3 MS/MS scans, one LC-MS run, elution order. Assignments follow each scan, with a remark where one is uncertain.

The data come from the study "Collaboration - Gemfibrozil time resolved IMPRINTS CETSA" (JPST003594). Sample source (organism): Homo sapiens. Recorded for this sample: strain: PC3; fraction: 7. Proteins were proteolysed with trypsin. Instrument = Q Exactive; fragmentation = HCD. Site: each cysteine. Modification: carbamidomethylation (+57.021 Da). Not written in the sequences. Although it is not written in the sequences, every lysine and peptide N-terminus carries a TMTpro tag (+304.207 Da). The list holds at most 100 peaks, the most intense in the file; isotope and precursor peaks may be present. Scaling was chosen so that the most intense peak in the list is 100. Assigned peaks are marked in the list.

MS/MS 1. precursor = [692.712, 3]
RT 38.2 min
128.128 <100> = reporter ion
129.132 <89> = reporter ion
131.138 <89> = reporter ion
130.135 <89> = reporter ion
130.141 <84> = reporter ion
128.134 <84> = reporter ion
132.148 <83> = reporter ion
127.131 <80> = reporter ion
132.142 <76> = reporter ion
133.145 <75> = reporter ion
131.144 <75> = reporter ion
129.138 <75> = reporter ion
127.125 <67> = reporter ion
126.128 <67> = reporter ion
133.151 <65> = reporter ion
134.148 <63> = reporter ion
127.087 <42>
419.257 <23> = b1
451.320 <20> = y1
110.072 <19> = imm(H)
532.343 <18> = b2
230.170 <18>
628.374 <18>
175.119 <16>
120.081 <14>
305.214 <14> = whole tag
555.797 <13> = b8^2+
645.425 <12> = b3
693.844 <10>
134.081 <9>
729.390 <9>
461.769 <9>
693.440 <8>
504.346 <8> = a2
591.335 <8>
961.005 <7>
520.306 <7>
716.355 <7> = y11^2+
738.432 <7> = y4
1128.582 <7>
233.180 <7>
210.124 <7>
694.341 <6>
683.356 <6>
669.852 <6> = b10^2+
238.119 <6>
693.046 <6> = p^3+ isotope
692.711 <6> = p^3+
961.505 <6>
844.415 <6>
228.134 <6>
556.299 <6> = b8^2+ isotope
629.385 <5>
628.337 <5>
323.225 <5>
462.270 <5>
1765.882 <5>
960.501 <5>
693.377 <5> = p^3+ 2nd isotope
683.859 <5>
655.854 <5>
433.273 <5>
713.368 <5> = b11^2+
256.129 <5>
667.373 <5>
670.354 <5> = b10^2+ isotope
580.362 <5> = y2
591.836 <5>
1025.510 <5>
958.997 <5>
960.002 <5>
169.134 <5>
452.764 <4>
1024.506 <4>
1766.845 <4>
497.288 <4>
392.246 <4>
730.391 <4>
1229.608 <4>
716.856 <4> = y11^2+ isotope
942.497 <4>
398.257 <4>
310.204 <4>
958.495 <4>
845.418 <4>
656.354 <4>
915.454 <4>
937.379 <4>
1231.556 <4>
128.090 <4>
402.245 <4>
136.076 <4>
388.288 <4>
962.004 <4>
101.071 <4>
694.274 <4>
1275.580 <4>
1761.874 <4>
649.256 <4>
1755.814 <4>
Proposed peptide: NIIHGS(-h2o)DSVESAEK
Assignment confidence: 30%
Lower-ranked matches: NIIHGSDS(-h2o)VESAEK, 30%; NIIHGSD(-h2o)SVESAEK, 25%
Positional isomers that this scan does not fully resolve.

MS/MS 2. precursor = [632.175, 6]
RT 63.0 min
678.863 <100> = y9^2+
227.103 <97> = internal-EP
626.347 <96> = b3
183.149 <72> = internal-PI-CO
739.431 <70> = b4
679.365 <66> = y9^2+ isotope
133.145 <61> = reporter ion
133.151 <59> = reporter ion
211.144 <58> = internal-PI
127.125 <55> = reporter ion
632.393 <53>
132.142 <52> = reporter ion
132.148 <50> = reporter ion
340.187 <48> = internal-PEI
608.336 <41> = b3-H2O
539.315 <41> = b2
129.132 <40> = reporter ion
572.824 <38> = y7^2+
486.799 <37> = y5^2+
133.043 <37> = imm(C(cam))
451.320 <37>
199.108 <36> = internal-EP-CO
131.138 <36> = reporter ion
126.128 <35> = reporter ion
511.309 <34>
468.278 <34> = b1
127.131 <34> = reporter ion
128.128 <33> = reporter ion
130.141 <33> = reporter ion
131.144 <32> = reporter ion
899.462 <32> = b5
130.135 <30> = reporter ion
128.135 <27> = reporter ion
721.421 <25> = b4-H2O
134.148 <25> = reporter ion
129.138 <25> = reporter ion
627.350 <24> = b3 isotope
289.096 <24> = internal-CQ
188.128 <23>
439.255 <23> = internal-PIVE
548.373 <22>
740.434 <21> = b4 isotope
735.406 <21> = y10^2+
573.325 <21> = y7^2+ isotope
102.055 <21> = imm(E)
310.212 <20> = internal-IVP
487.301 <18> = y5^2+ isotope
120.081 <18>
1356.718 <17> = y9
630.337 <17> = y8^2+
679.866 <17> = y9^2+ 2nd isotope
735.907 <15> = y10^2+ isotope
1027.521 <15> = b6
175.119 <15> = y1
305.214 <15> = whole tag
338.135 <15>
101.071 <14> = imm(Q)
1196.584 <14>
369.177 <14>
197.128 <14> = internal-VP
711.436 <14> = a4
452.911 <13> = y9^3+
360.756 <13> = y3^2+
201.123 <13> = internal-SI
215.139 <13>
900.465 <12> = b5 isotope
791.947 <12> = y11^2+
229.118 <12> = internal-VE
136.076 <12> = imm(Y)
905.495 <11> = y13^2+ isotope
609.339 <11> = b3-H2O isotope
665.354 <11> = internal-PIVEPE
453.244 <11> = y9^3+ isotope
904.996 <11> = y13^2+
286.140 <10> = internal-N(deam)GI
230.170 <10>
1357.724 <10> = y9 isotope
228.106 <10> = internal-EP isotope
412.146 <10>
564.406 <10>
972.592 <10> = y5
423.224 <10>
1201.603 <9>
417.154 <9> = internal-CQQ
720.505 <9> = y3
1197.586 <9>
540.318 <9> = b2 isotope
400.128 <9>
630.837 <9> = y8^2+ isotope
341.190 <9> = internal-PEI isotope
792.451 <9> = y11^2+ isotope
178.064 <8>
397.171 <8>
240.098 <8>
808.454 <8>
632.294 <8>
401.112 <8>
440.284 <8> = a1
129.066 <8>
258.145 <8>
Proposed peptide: YASICQQN(deam)GIVPIVEPEILPDGDHDLKR via the M+2 peak
Assignment confidence: 90%
Modified residues: deamidation on N8
Cleavages seen: 15 of 27

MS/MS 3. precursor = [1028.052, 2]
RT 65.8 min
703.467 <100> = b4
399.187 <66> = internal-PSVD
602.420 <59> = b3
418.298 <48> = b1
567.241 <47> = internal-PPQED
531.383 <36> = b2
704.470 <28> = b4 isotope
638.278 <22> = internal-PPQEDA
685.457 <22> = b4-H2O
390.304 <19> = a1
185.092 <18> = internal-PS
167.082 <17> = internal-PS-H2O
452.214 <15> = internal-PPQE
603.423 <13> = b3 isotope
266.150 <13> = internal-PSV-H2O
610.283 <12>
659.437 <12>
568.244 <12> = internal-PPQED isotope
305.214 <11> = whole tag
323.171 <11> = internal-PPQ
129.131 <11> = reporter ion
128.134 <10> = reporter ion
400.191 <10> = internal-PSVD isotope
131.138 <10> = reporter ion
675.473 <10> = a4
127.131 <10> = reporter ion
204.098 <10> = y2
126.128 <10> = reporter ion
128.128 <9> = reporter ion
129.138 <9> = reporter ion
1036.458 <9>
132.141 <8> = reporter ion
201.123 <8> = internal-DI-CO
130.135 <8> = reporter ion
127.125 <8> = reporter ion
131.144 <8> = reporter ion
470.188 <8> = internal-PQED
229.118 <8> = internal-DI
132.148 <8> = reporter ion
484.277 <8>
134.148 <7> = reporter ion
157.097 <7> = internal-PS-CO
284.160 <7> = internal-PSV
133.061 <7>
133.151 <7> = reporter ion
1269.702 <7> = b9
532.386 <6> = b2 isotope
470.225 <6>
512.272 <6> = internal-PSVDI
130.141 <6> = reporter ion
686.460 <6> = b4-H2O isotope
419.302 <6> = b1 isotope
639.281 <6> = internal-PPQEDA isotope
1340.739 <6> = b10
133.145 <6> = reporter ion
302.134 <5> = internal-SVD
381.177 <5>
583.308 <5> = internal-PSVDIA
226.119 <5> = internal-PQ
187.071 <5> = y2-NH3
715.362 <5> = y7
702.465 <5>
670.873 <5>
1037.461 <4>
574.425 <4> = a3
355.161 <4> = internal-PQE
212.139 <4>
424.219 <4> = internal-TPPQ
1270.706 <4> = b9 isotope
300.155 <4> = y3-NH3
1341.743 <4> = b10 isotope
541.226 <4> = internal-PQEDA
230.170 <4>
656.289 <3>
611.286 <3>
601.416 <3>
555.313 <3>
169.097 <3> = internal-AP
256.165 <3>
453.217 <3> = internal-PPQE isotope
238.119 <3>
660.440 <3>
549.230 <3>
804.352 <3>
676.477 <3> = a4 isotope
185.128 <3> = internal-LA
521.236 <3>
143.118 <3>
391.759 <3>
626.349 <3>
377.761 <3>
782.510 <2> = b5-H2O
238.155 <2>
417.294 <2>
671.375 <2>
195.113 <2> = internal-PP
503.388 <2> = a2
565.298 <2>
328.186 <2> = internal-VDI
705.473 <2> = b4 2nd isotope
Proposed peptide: ILATPPQEDAPSVDIAN
Assignment confidence: 99%
Modified residues: only the fixed ones
Cleavages seen: 7 of 16